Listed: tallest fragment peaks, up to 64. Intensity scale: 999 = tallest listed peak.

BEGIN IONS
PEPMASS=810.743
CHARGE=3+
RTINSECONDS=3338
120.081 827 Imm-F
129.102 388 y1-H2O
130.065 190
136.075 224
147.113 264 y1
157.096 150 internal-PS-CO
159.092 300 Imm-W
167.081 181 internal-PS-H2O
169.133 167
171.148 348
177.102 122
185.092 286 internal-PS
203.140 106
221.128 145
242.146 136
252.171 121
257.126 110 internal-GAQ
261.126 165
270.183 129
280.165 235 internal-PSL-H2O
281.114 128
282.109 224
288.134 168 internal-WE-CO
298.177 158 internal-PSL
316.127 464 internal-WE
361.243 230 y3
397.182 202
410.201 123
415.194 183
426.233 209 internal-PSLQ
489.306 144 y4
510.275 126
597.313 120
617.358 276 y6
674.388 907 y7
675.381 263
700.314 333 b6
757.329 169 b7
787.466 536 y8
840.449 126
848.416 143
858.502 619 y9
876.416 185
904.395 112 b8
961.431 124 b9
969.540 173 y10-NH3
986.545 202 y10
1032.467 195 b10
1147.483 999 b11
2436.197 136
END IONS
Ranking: {"GGRNWEGFGADPSLQAIGGAQTIK": "99%"}
Mods: none; Share of listed intensity explained: 70%; Cleavages seen: 14 of 23; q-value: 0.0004; Residues the ladder does not order: G1-E6, P12-L14, G19-A20, T22-I23

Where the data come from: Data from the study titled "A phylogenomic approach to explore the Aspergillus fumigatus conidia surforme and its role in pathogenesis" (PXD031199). Sample conditions: material: conidial surface peptides (trypsin shaving); medium: potato dextrose agar. Proteins were subjected to digestion with trypsin. The experiment used Q Exactive HF as its mass spectrometer.